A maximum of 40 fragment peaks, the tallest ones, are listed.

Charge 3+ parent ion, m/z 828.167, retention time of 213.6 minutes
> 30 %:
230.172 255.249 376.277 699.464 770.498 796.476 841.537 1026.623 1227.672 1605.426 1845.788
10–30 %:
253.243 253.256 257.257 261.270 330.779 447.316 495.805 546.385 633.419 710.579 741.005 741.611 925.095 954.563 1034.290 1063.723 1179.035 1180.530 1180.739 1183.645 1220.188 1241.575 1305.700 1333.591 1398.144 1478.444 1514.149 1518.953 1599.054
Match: [TMT6plex]-VLVTGAAGQIAYSLLYSVAK[TMT6plex] (probable)
Matched intensity: 37%
Fragment annotation: 1026.623 is b9, 841.537 is b7, 770.498 is b6, 699.464 is b5, 376.277 is y1, 230.172 is cleaved tag, 796.476 is y5, 447.316 is y2, 546.385 is y3, 633.419 is y4

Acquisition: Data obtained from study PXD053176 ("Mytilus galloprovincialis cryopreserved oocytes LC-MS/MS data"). This sample is of Mytilus galloprovincialis origin. Experimental condition: material: oocytes; multiplexed conditions: seawater control, DMSO 1.5 M, ethylene glycol 1.5 M, each cryoprotectant with flash freezing or monitored slow freezing; fraction: 8. The digest was prepared with trypsin. Acquired on LTQ Orbitrap Elite.